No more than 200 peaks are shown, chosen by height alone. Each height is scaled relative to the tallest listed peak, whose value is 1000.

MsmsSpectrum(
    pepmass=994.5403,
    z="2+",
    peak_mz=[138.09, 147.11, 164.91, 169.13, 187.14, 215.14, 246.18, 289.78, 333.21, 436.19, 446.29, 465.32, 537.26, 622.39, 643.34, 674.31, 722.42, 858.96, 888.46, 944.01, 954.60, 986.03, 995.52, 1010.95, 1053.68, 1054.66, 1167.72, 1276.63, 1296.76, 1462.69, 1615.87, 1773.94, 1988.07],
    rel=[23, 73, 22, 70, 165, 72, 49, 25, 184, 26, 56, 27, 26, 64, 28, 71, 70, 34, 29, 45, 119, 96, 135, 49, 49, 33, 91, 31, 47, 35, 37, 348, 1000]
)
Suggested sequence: TLGTGDFENVKD[Dehydrated]GLLISVK (0.85)
Error: +1.7 ppm | Explained intensity: 81% | Bonds covered: 13 of 18 | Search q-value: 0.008
Peaks accounted for: y1 147.11, a2 187.14, b2 215.14, y2 246.18, y3 333.21, y4 446.29, b7-H2O 674.31, y13^2+ 722.42, y16^2+ 858.96, y18^2+ 944.01, y9 954.60, prec-NH3^2+ 986.03, y10 1053.68, y11 1167.72, y12 1296.76, y15 1615.87, y17 1773.94, prec 1988.07

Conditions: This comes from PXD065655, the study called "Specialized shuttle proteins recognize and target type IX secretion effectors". Source species: Flavobacterium johnsoniae. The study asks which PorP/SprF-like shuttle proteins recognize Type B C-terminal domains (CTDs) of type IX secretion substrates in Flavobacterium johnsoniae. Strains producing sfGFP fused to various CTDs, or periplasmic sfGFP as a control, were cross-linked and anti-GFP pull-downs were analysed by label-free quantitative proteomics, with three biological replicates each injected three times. Conditions of this sample: strain: CJ1827 (streptomycin-resistant derivative of ATCC 17061); material: cell lysate; medium: Casitone Yeast Extract (CYE); extract: anti-GFP co-immunoprecipitation after DSSO cross-linking. The protease here was trypsin. Run on Q Exactive Plus. These are deconvoluted peaks, so an ion of higher charge, the precursor included, can appear at its 1+ m/z.